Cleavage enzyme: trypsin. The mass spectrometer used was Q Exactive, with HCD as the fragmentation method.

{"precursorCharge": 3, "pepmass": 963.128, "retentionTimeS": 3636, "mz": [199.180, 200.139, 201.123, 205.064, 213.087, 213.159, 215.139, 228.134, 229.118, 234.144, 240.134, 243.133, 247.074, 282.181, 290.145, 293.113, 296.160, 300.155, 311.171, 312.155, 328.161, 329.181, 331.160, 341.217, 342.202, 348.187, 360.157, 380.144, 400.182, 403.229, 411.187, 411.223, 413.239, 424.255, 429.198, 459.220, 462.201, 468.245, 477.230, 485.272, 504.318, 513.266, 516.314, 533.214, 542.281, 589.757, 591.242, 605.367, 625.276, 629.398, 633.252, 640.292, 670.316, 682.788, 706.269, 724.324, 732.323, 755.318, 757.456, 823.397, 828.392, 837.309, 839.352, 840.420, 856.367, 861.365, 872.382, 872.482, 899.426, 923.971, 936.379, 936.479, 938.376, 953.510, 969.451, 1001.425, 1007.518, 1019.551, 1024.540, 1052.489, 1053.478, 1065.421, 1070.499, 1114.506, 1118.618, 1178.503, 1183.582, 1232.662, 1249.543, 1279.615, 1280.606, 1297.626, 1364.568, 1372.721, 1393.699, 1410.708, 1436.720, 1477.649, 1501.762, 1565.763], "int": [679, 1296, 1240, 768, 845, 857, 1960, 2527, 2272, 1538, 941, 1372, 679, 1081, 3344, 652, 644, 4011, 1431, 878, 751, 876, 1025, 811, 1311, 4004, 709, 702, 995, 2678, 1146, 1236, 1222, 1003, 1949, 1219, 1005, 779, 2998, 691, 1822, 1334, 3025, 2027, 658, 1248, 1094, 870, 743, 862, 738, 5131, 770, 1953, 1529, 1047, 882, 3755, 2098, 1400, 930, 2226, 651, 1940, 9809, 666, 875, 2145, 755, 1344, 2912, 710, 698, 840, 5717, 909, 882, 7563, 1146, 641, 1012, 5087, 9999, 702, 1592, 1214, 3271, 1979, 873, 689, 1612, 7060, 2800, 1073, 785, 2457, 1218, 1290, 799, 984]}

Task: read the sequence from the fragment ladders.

Precursor m/z = 963.128, charge = 3+, neutral mass = 2886.362 Da.

y series, reading in from the C-terminus, initial value water plus a proton (19.018):
y2 234.144: +215.126 = a gap consistent with K + S
y3 348.187: +114.043 = N
y4 477.230: +129.043 = E
y5 640.292: +163.062 = Y
y6 755.318: +115.026 = D
y7 856.367: +101.049 = T
y8 969.451: +113.084 = L/I
y9 1070.499: +101.048 = T
y10 1183.582: +113.083 = L/I
y11 1297.626: +114.044 = N
y12 1410.708: +113.082 = L/I
What is left from the last y ion to MH+: 1476.66 = an open gap

The b ions, taken from the N-terminus, build up from a proton (1.007):
b2 205.064: +204.057 = a gap consistent with G + M(+15.99)
b4 462.201: +257.137 = a gap consistent with E + K, or R + T
b5 591.242: +129.041 = E
b6 706.269: +115.027 = D
b7 837.309: +131.040 = M
b8 936.379: +99.070 = V
b9 1065.421: +129.042 = E
b10 1178.503: +113.082 = L/I
b11 1249.543: +71.040 = A
b12 1364.568: +115.025 = D
b13 1477.649: +113.081 = L/I

These singly charged ions give only part of the sequence: [204.057][257.137]EDMVELADLLNLTLTDYEN[215.126]. Mass does not tell L from I, so L stands for either.

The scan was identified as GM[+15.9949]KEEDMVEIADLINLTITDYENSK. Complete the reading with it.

GM[+15.9949] weighs 204.057, for the gap of 204.057.
KE weighs 257.138, for the gap of 257.137.
SK weighs 215.127, for the gap of 215.126.
Its calculated mass is 2886.351 Da, and the precursor gives 2886.362.

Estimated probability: 99%
Peak labels: internal-IN-CO 200.139; internal-VE-CO 201.123; b(2) 205.064; internal-LT 215.139; internal-IN 228.134; internal-VE 229.118; y(2) 234.144; internal-EI 243.133; internal-DM 247.074; internal-YE 293.113; internal-IAD 300.155; internal-NLT-H2O 311.171; internal-NLT 329.181; y(3)-NH3 331.160; internal-LIN 341.217; internal-VEI 342.202; y(3) 348.187; internal-MVE 360.157; internal-TDY 380.144; internal-VEIA 413.239; internal-EIAD 429.198; y(4)-H2O 459.220; b(4) 462.201; y(4) 477.230; b(9)++ 533.214; b(10)++ 589.757; b(5) 591.242; b(11)++ 625.276; y(5) 640.292; b(12)++ 682.788; b(6) 706.269; y(6) 755.318; b(7) 837.309; y(7) 856.367; b(8)-CH4SO 872.382; b(8) 936.379; y(8) 969.451; b(9)-CH4SO 1001.425; y(9)-H2O 1052.489; y(9)-NH3 1053.478; b(9) 1065.421; y(9) 1070.499; b(10)-CH4SO 1114.506; b(10) 1178.503; y(10) 1183.582; b(11) 1249.543; y(11)-H2O 1279.615; y(11)-NH3 1280.606; y(11) 1297.626; b(12) 1364.568; y(12) 1410.708; b(13) 1477.649